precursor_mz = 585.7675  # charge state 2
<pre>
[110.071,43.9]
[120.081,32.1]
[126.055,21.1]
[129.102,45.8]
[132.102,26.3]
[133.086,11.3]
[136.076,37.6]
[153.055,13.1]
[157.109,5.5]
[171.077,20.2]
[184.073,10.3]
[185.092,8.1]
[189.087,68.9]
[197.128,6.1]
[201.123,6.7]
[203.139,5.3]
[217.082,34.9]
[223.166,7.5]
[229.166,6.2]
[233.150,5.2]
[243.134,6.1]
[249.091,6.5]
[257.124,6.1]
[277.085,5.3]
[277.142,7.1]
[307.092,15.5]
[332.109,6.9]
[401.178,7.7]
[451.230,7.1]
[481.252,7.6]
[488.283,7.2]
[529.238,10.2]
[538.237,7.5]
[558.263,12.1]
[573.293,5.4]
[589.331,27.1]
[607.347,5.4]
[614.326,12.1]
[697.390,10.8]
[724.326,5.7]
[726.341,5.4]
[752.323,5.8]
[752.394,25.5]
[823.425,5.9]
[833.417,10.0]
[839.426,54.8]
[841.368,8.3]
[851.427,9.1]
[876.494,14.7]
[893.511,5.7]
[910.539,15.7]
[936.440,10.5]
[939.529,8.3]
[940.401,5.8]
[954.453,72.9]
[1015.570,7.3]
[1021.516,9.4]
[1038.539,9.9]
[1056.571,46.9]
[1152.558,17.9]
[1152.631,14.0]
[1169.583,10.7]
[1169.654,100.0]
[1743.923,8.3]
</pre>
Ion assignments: 132.102 = y1+ | 203.139 = y2+ | 488.283 = y4+ | 589.331 = y5+ | 752.394 = y6+ | 839.426 = y7+ | 954.453 = y8+ | 217.082 = b2+ | 332.109 = b3+ | 936.440 = y8-H2O+ | 189.087 = a2+ | 136.076 = Imm-Y
Proposed peptide: SEDSYTREAL, 0.99
Modified residues: none
Chemical formula: C48H75N13O21
Precursor error: +0.3 ppm
Bonds covered: 7 of 9
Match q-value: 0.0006
Protein: Thyroid receptor-interacting protein 11 (TRIP11, Q15643)
Location: 1591-1600
Protein's organism: Homo sapiens
Neutral mass: 1169.520 Da
Order not shown by the fragments: S1-E2, R7-E8

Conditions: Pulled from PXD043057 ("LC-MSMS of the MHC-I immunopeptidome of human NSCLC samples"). Species: Homo sapiens. Recorded for this sample: material: lung tumor tissue; clinical group: non-small cell lung carcinoma; extract: MHC class I immunoprecipitation (W6/32), eluted peptides. No protease digestion was performed before the peptides were measured. What were the spectra measured on? orbitrap.